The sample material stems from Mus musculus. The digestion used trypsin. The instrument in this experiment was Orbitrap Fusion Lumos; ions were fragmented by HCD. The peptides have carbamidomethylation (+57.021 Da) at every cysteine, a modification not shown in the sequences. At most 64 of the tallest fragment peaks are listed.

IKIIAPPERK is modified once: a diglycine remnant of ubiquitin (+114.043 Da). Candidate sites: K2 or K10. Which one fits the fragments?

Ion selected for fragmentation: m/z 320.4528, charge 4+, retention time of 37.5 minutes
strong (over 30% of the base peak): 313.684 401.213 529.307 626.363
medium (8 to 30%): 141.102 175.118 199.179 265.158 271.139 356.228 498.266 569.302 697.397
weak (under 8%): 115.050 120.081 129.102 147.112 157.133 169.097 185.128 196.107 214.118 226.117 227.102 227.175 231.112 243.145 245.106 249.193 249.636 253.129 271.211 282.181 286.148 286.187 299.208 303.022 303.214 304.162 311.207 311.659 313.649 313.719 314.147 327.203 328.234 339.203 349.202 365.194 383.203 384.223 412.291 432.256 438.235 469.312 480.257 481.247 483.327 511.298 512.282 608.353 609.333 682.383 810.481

IK[GG]IIAPPERK, modified at K2. y5(2+) at 313.684, y4 at 529.307 and y5 at 626.363: consistent with K2, not with K10.

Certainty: 99%
Assignments:
y4: 529.31
y5(2+): 313.68
y5: 626.36
y6: 697.40
int(AP-CO): 141.10
int(II-CO): 199.18
b2: 356.23
y4(2+): 265.16
y1-H2O: 129.10
b3: 469.31
y4-NH3: 512.28
y2: 303.21
int(II): 227.18
y3: 432.26
int(AP): 169.10
int(IA-CO): 157.13
y5-NH3: 609.33
int(PER): 383.20
y7: 810.48
int(PPER): 480.26
a2: 328.23
b2-NH3: 339.20
y2-NH3: 286.19
int(IAP): 282.18
y4-H2O: 511.30
int(IA): 185.13
y6(2+): 349.20
int(PE): 227.10
int(ER): 286.15
int(PER-H2O): 365.19
y1: 147.11
y5-H2O: 608.35